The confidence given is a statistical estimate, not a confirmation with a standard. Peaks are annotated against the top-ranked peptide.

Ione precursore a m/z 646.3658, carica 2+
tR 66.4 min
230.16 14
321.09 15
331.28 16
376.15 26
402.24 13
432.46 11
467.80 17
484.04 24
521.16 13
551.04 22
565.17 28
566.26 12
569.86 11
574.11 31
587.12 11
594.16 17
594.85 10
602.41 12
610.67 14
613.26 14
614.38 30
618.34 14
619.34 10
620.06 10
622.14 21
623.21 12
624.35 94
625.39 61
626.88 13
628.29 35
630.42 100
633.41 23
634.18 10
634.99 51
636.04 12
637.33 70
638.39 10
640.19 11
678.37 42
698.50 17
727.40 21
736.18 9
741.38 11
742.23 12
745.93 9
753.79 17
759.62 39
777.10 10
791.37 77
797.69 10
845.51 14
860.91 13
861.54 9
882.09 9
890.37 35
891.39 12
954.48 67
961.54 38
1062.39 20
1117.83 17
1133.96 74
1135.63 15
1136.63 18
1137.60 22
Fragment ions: 321.09 is y2-NH3 | 331.28 is b1 | 402.24 is b2 | 565.17 is b3 | 566.26 is b3 13C | 614.38 is y4 | 637.33 is precursor-H2O++ | 678.37 is b4 | 727.40 is y5 | 791.37 is b5 | 890.37 is y6 | 891.39 is y6 13C | 954.48 is b6 | 961.54 is y7
Potential peptides:
1. (tmt)-TAYLLYYR, 99%
Modified residues: a TMT 6/10/11-plex tag on the N-terminus | Formula: C60[13C]4H95N12[15N]O15 | Calculated monoisotopic mass: 1290.7175 Da | Intensity explained: 30% | Protein: Ubiquitin carboxyl-terminal hydrolase 10 (USP10, Q14694) | Species: Homo sapiens | Neutral mass: 1290.717 Da | Order taken from the database: Y7-R8

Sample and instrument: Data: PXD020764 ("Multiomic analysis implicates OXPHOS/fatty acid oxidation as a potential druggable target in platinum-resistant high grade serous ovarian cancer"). Species of origin: Homo sapiens. Cell lysates digested, acetyl-lysine peptides enriched with an antibody, TMT-10plex labelled with a pooled bridge channel, analysed by LC-MS/MS on an Orbitrap Fusion. Experimental condition: material: cells; health: high grade serous ovarian cancer; extract: acetyl-lysine peptide enrichment (acetylome); multiplexed conditions: cell line pairs (platinum-sensitive and resistant), carboplatin 8 h, 24 h or vehicle, plus bridge channel. Proteolysis: trypsin. Instrument used: Orbitrap Fusion. Fragmentation used: CID. Low-resolution MS/MS; allow 0.5 m/z on fragment masses.